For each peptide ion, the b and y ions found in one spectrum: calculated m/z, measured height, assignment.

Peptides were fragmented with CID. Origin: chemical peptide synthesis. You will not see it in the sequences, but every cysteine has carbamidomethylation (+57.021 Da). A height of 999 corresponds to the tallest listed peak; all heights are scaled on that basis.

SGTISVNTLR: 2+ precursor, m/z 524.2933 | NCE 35
246.108 118 b3
288.203 59 y2
359.193 147 b4
389.251 59 y3
401.743 29 y7^2
446.225 59 b5
452.267 118 y8^2
503.294 294 y4
545.293 59 b6
602.362 294 y5
689.394 999 y6
802.478 235 y7

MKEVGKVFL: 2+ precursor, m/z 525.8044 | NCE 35
260.143 290 b2
279.170 170 y2
378.239 30 y3
389.185 280 b3
396.237 30 y7^2
460.284 999 y8^2
488.254 200 b4
506.334 50 y4
545.275 50 b5
563.355 320 y5
662.424 340 y6
673.370 120 b6
772.439 200 b7
791.466 809 y7
919.561 160 y8

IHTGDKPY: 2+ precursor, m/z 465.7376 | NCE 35
182.081 430 y1
251.150 729 b2
262.627 10 b5^2
279.134 170 y2
290.142 20 y5^2
352.198 170 b3
375.201 999 b7^2
407.229 60 y3
409.219 480 b4
522.256 10 y4
524.246 50 b5
579.277 160 y5
652.341 80 b6
680.325 999 y6
749.394 150 b7

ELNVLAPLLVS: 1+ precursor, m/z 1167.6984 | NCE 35
528.339 310 y5
569.329 10 b5
599.376 40 y6
640.366 100 b6
712.460 20 y7
850.503 50 b8
963.587 310 b9
1062.656 999 b10

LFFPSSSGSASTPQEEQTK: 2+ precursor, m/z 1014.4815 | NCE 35
408.228 20 b3
505.281 30 b4
634.304 20 y5
679.345 20 b6
762.363 30 y6
766.377 20 b7
810.871 999 y16^2
823.398 40 b8
859.416 490 y7
884.405 500 y17^2
910.430 30 b9
957.939 20 y18^2
960.463 170 y8
981.468 120 b10
1047.495 200 y9
1068.500 40 b11
1118.532 90 y10
1169.547 130 b12
1205.564 40 y11
1262.586 120 y12
1349.618 80 y13
1394.659 20 b14
1436.650 40 y14
1523.682 40 y15
1620.735 100 y16
1652.744 10 b16

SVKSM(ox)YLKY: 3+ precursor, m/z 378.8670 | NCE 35
182.081 20 y1
187.108 60 b2
293.665 30 y4^2
310.176 20 y2
423.260 20 y3
474.747 999 y7^2
524.281 80 y8^2
549.270 20 b5
586.324 20 y4

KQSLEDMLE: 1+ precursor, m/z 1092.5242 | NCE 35
457.277 30 b4
586.320 100 b5
701.346 330 b6
749.339 10 y6
832.387 330 b7
836.371 30 y7
945.471 999 b8
964.429 60 y8

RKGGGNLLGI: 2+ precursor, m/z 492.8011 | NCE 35
189.123 95 y2
285.203 79 b2
302.207 79 y3
342.225 190 b3
399.246 999 b4
427.254 444 b9^2
456.268 32 b5
570.311 111 b6
683.395 444 b7
796.479 206 b8
853.500 63 b9

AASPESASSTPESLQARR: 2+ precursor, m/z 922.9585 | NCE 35
331.220 10 y2
402.257 20 y3
456.209 20 b5
529.291 40 y9^2
530.316 20 y4
543.241 30 b6
572.807 10 y10^2
614.278 40 b7
616.323 70 y11^2
643.400 40 y5
651.842 50 y12^2
695.358 999 y13^2
701.310 30 b8
730.432 340 y6
759.879 80 y14^2
788.342 10 b9
808.405 370 y15^2
835.903 50 b17^2
851.921 250 y16^2
859.474 100 y7
887.440 60 y17^2
889.390 50 b10
956.527 140 y8
1057.575 60 y9
1115.485 30 b12
1144.607 30 y10
1231.639 30 y11
1302.676 10 y12
1389.708 20 y13
1518.751 20 y14
1670.798 110 b17

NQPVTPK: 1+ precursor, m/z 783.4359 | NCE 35
243.109 80 b2
244.166 50 y2
340.162 20 b3
345.213 140 y3
439.230 40 b4
540.278 350 b5
541.334 999 y5
669.393 20 y6

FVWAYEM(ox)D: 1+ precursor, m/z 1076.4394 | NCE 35
410.123 10 y3
433.223 30 b3
504.261 240 b4
573.186 430 y4
644.223 270 y5
667.324 490 b5
796.366 799 b6
830.303 999 y6
929.371 40 y7
943.402 869 b7

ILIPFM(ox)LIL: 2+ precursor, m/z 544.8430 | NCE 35
227.175 381 b2
245.186 500 y2
340.259 428 b3
358.270 190 y3
505.305 71 y4
584.381 24 b5
731.416 238 b6
749.427 999 y6
844.500 951 b7
862.511 95 y7
957.584 619 b8
975.595 71 y8

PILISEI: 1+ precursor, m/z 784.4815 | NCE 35
261.145 30 y2
324.228 529 b3
348.177 70 y3
437.312 579 b4
461.261 110 y4
524.344 310 b5
574.345 180 y5
653.387 999 b6

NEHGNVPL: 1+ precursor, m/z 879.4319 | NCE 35
438.173 20 b4
552.216 80 b5
636.346 110 y6
651.284 999 b6
748.337 30 b7